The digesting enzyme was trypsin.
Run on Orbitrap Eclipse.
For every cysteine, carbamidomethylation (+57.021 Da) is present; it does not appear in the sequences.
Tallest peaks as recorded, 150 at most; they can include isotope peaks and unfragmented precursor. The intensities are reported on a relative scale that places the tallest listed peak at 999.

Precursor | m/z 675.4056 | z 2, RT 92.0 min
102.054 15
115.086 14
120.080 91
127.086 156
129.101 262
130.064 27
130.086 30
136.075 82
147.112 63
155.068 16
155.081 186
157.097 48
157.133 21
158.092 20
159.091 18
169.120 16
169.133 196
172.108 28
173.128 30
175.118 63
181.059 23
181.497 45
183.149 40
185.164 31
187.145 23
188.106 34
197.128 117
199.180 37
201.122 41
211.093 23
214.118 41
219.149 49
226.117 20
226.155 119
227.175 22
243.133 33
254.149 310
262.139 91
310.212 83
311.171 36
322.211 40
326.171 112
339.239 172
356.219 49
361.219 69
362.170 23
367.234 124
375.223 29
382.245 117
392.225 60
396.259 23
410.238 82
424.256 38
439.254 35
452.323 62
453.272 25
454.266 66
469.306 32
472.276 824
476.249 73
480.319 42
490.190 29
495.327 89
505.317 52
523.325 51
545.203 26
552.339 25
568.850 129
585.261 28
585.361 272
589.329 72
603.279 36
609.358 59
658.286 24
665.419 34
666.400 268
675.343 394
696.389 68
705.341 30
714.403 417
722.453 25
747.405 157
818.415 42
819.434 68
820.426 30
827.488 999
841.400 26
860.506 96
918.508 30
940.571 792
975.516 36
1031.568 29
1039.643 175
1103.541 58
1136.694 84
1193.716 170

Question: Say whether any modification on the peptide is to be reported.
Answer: No, none.

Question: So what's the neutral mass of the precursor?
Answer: In daltons, 1348.797, from (m/z − 1.00728) × 2.

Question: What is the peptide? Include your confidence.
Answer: GVGPVIIELPLDK
Conf.: near certain, 99%
Runners-up: none in contention

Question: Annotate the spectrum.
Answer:
mz,ion
102.054,imm. E
127.086,internal GP-CO
129.101,a2
130.086,y1-NH3
147.112,y1
155.081,internal GP
157.097,b2
169.133,internal PV-CO
197.128,internal PV
199.180,internal II-CO
214.118,b3
227.175,internal II
243.133,internal IE
254.149,internal VGP
262.139,y2
310.212,internal PVI
311.171,b4
326.171,internal PLD
356.219,internal IIE
367.234,internal GPVI
375.223,y3
382.245,a5
392.225,b5-H2O
410.238,b5
439.254,internal LPLD
453.272,internal IELP
454.266,y4-H2O
469.306,internal IIEL
472.276,y4
495.327,a6
505.317,b6-H2O
523.325,b6
552.339,internal PVIIE
568.850,y10^2
585.361,y5
665.419,internal PVIIEL
666.400,p-H2O^2
696.389,y6-H2O
714.403,y6
827.488,y7
940.571,y8
1039.643,y9
1136.694,y10
1193.716,y11